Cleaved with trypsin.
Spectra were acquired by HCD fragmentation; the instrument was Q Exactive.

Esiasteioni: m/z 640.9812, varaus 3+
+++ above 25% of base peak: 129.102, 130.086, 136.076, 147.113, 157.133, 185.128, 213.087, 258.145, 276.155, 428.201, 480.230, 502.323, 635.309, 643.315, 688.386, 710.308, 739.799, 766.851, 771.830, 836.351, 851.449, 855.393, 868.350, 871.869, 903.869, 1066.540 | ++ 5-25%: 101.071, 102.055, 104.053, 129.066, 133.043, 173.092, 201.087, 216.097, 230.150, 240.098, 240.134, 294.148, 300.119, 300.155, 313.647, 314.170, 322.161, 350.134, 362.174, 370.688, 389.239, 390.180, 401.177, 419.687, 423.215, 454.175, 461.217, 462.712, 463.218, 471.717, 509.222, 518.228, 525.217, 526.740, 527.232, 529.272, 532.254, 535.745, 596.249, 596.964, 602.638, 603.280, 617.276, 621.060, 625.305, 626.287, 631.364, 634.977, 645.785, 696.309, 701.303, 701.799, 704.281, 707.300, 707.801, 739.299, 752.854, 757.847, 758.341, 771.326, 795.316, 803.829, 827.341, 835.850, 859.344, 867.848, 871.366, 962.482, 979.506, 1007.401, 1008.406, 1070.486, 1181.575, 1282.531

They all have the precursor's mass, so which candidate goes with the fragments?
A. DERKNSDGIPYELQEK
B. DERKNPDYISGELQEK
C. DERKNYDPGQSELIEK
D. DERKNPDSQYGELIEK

D, i.e. DERKNPDSQYGELIEK.

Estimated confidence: 99%
Explained peaks:
101.071 → imm(Q)
102.055 → imm(E)
129.102 → y1-H2O
130.086 → y1-NH3
136.076 → imm(Y)
147.113 → y1
213.087 → PD internal
216.097 → SQ internal
258.145 → y2-H2O
276.155 → y2
300.119 → PDS internal
300.155 → GEL internal
313.647 → b5-NH3^2
322.161 → b5^2
350.134 → YGE internal
362.174 → b6-NH3^2
370.688 → b6^2
389.239 → y3
401.177 → b3
419.687 → b7-NH3^2
428.201 → b7^2
462.712 → b8-H2O^2
463.218 → YGEL internal
471.717 → b8^2
502.323 → y4
526.740 → b9-H2O^2
527.232 → b9-NH3^2
529.272 → b4
535.745 → b9^2
602.638 → y15^3
617.276 → b10^2
625.305 → b5-H2O
626.287 → b5-NH3
631.364 → y5
634.977 → prec-H2O^3
635.309 → prec-NH3^3
643.315 → b5
645.785 → b11^2
688.386 → y6
701.303 → b12-H2O^2
701.799 → b12-NH3^2
710.308 → b12^2
757.847 → b13-H2O^2
758.341 → b13-NH3^2
766.851 → b13^2
851.449 → y7
855.393 → b7
962.482 → y8-NH3
979.506 → y8
1066.540 → y9
1070.486 → b9
1181.575 → y10